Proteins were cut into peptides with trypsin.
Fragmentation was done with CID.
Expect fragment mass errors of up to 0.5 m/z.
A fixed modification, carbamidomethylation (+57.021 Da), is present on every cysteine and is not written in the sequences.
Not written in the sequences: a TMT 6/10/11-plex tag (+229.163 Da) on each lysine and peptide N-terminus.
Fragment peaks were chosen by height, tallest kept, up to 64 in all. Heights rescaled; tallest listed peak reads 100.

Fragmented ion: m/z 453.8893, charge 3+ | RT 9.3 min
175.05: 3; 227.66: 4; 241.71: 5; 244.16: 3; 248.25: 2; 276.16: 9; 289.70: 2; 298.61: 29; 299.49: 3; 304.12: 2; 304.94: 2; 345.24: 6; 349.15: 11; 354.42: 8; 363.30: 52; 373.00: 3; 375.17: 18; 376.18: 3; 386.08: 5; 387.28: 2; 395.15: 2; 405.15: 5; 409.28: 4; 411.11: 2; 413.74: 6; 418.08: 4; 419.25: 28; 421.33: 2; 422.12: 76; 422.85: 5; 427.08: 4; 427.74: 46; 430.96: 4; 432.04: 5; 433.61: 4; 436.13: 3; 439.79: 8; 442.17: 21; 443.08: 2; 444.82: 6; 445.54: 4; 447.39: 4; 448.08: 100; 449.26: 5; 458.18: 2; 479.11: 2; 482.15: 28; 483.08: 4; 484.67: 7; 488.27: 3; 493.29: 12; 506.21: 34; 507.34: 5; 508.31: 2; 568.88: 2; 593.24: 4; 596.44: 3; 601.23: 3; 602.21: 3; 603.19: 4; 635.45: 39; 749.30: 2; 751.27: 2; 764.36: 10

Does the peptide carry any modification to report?
No, none to report.

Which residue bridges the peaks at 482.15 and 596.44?
A gap of 114.29 fits asparagine (N), residue mass 114.04.

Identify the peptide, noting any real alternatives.
DHNEEMVTR [very high]

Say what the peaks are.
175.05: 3 y1; 227.66: 4 n/a; 241.71: 5 n/a; 244.16: 3 n/a; 248.25: 2 n/a; 276.16: 9 y2; 289.70: 2 n/a; 298.61: 29 b3²⁺; 299.49: 3 n/a; 304.12: 2 n/a; 304.94: 2 n/a; 345.24: 6 b1; 349.15: 11 n/a; 354.42: 8 b4-H2O²⁺; 363.30: 52 b4²⁺; 373.00: 3 n/a; 375.17: 18 y3; 376.18: 3 y3 isotope; 386.08: 5 n/a; 387.28: 2 n/a; 395.15: 2 n/a; 405.15: 5 n/a; 409.28: 4 n/a; 411.11: 2 n/a; 413.74: 6 n/a; 418.08: 4 n/a; 419.25: 28 n/a; 421.33: 2 n/a; 422.12: 76 n/a; 422.85: 5 n/a; 427.08: 4 n/a; 427.74: 46 b5²⁺; 430.96: 4 n/a; 432.04: 5 n/a; 433.61: 4 n/a; 436.13: 3 n/a; 439.79: 8 y7²⁺; 442.17: 21 n/a; 443.08: 2 n/a; 444.82: 6 n/a; 445.54: 4 n/a; 447.39: 4 n/a; 448.08: 100 precursor-H2O³⁺; 449.26: 5 n/a; 458.18: 2 n/a; 479.11: 2 n/a; 482.15: 28 b2; 483.08: 4 b2 isotope; 484.67: 7 n/a; 488.27: 3 n/a; 493.29: 12 b6²⁺; 506.21: 34 y4; 507.34: 5 y4 isotope; 508.31: 2 n/a; 568.88: 2 n/a; 593.24: 4 n/a; 596.44: 3 b3; 601.23: 3 n/a; 602.21: 3 n/a; 603.19: 4 n/a; 635.45: 39 y5; 749.30: 2 n/a; 751.27: 2 n/a; 764.36: 10 y6